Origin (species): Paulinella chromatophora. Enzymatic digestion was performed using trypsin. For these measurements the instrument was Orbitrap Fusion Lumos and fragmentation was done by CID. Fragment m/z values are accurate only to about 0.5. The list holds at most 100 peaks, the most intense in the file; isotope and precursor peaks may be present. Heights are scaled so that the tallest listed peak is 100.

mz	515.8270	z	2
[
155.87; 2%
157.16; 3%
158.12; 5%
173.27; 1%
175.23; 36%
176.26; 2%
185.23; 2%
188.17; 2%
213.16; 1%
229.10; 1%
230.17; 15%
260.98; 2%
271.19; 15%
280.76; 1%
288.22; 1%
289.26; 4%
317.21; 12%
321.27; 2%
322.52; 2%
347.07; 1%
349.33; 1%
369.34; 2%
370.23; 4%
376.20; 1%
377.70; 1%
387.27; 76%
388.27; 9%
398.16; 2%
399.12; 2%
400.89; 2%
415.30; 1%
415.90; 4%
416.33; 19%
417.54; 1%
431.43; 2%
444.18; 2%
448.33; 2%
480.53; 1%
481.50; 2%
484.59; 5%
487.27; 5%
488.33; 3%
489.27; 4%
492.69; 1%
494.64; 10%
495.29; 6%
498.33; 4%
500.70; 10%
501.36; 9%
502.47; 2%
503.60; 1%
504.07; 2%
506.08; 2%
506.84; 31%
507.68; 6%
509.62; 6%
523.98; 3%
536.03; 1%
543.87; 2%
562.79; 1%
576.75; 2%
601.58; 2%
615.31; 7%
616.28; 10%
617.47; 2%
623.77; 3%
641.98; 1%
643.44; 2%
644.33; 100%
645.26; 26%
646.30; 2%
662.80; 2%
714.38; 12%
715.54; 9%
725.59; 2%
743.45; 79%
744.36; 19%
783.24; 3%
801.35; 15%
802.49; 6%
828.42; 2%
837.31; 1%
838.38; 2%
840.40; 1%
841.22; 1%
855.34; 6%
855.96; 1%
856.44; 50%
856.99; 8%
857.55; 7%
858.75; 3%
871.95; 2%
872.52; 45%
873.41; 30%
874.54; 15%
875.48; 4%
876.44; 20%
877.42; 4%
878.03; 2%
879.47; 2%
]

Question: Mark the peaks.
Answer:
175.23 → y1
387.27 → y3
615.31 → y5
714.38 → y6
317.21 → b1
416.33 → b2
644.33 → b4
743.45 → b5
856.44 → b6
157.16 → y1-H2O
158.12 → y1-NH3
271.19 → y2-NH3
370.23 → y3-NH3
398.16 → b2-H2O
289.26 → a1
487.27 → a3
506.84 → parent-H2O(2+)
645.26 → b4+i
744.36 → b5+i

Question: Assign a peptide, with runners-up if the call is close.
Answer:
#1 (tmt)-SVVEVLR: 90%

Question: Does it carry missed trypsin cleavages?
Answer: No, none.